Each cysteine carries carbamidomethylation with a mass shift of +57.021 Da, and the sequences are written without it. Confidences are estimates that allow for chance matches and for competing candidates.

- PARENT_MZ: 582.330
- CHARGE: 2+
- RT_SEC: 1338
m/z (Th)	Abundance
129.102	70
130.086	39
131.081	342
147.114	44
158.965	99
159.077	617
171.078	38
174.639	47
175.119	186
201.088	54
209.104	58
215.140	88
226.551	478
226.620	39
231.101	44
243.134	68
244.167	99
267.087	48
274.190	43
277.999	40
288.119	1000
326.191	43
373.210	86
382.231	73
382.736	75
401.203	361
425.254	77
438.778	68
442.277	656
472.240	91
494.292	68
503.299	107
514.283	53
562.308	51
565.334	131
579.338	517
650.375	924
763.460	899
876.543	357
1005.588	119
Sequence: SAEIIAHPAVR, probability 0.99
PTMs: none; Calculated monoisotopic mass: 1162.6459 Da; Intensity explained: 83%; Bonds covered: 8 of 10; Order taken from the database: S1-A2, P8-A9
Fragment annotation: a2+ (131.081), b2+ (159.077), y1+ (175.119), internal-AE (201.088), internal-AH (209.104), internal-EI-CO (215.140), internal-EI (243.134), y2+ (274.190), b3+ (288.119), a4+ (373.210), y7++ (382.231), b4+ (401.203), y4-NH3+ (425.254), y8++ (438.778), y4+ (442.277), y9-H2O++ (494.292), y9++ (503.299), b5+ (514.283), y5-NH3+ (562.308), y5+ (579.338), y6+ (650.375), y7+ (763.460), y8+ (876.543), y9+ (1005.588)

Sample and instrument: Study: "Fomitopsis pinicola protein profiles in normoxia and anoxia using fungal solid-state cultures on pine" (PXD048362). Taxonomy: Fomitopsis pinicola. The enzyme used for digestion was trypsin. The mass spectrometer used for acquisition was Orbitrap Exploris 480.